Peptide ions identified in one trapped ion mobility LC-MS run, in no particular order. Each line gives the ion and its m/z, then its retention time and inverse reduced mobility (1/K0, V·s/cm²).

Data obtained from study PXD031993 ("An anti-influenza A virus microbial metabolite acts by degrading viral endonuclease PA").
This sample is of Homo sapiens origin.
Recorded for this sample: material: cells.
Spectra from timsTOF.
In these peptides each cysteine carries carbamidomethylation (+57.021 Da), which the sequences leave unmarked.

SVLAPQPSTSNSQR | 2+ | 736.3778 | 15.8 min | 1.004
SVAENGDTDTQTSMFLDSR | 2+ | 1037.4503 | 43.3 min | 1.172
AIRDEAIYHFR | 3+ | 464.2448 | 26.1 min | 0.800
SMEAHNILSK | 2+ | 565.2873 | 16.3 min | 0.915
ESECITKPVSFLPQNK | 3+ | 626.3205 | 41.9 min | 0.842
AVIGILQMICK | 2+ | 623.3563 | 76.5 min | 0.942
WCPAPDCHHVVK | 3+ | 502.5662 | 13.5 min | 0.836
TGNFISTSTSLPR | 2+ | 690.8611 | 40.1 min | 0.997
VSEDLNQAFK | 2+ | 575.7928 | 28.7 min | 0.914
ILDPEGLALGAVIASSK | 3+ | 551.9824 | 79.3 min | 0.905
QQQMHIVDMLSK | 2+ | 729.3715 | 41.0 min | 1.036
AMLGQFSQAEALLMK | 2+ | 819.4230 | 75.6 min | 1.160
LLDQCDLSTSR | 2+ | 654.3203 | 26.3 min | 0.938
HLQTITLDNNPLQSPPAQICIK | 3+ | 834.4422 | 60.1 min | 0.973
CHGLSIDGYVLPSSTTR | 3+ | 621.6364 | 49.5 min | 0.839
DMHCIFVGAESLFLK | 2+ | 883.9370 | 82.2 min | 1.120
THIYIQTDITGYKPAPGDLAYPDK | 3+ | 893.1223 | 50.1 min | 1.035
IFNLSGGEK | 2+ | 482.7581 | 31.0 min | 0.822
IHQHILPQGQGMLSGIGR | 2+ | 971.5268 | 38.2 min | 1.183
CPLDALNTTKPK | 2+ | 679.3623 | 24.9 min | 1.024
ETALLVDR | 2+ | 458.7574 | 27.2 min | 0.825
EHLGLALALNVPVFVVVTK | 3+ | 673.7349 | 85.2 min | 0.885
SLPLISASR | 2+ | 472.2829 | 33.4 min | 0.857
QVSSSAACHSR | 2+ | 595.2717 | 5.2 min | 0.902
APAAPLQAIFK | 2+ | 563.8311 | 60.3 min | 0.907
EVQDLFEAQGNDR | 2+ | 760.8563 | 38.0 min | 1.044
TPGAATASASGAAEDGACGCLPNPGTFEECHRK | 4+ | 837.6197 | 35.1 min | 1.009
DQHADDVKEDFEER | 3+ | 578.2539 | 16.0 min | 0.859
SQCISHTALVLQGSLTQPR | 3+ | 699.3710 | 44.3 min | 0.989
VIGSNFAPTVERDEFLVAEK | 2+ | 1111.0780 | 58.1 min | 1.283
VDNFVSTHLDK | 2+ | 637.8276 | 25.7 min | 0.978
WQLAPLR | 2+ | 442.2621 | 47.7 min | 0.820
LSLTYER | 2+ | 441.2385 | 27.4 min | 0.807
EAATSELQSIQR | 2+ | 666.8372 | 26.1 min | 0.957
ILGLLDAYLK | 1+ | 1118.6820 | 78.6 min | 1.263
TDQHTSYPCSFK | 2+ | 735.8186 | 15.2 min | 1.010
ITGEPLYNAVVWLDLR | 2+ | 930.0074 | 86.3 min | 1.137